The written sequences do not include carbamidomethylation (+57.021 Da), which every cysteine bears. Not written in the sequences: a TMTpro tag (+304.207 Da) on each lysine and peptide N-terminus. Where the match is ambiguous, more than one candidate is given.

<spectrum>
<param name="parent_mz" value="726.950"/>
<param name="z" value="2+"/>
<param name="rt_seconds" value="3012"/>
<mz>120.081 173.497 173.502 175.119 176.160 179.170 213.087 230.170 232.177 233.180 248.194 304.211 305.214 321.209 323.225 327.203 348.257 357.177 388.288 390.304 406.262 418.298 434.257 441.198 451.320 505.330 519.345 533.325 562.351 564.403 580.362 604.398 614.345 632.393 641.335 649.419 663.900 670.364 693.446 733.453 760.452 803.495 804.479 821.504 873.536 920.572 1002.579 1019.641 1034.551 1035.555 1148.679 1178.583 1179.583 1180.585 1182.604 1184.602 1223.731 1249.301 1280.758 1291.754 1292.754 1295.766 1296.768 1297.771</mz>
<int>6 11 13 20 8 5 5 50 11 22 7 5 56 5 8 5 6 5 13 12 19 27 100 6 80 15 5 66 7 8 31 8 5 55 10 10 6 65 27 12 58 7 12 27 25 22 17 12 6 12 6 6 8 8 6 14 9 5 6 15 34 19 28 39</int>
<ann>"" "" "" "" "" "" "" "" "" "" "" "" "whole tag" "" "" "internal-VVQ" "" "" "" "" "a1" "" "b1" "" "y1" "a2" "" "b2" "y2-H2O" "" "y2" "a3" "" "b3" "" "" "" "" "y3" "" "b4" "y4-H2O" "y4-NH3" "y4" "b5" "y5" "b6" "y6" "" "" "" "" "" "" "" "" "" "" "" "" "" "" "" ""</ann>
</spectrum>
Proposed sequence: EVVQLEK
Reliability: confident, 98%
Mods: only the fixed ones; Calculated mass: 1451.8845 Da; Share of listed intensity explained: 52%; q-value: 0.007; Residues the ladder does not order: none

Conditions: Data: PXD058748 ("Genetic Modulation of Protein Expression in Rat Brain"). Species sampled: Rattus norvegicus. The sample: material: whole brain. The peptides come from proteins digested with trypsin. Instrument: Orbitrap Fusion, HCD.